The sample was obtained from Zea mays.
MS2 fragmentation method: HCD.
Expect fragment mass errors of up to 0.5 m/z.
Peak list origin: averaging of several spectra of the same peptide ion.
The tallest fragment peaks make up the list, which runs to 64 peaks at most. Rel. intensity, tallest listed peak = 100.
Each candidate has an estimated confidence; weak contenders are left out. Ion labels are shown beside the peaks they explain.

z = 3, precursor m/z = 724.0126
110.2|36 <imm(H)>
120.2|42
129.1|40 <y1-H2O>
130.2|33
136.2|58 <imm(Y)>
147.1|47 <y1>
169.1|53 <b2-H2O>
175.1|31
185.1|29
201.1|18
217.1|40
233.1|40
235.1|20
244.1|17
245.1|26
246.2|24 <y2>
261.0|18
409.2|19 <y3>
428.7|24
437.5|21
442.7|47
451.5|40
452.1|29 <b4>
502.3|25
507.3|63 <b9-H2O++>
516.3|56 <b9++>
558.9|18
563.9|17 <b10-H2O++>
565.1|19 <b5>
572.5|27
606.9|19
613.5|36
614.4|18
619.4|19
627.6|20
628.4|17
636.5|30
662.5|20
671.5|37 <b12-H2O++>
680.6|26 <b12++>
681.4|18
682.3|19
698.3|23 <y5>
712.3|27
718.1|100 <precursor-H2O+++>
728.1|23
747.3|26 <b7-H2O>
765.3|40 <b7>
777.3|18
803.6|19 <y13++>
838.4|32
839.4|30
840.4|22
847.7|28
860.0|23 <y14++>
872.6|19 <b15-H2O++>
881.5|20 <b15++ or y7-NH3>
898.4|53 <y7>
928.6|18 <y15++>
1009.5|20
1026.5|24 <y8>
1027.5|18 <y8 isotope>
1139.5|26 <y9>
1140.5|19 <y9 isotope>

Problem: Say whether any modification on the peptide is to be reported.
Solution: Yes. What should be reported: carbamidomethylation on C14.

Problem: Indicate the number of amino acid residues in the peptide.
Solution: 18 residues.

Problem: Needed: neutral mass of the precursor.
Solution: From (m/z − 1.00728) × 3 we get 2169.016 Da.

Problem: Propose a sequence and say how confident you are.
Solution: EGQHLAEHELQSLC(+57.02)EYVK
Match probability: 99%
Could also be: none

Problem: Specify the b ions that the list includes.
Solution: b4, b5, b7, b9 and b12.

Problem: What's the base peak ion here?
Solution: That's precursor-H2O+++ at m/z 718.1, in other words the whole peptide after loss of water.

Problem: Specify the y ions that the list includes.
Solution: y1, y2, y3, y5, y7, y8, y9, y13, y14 and y15.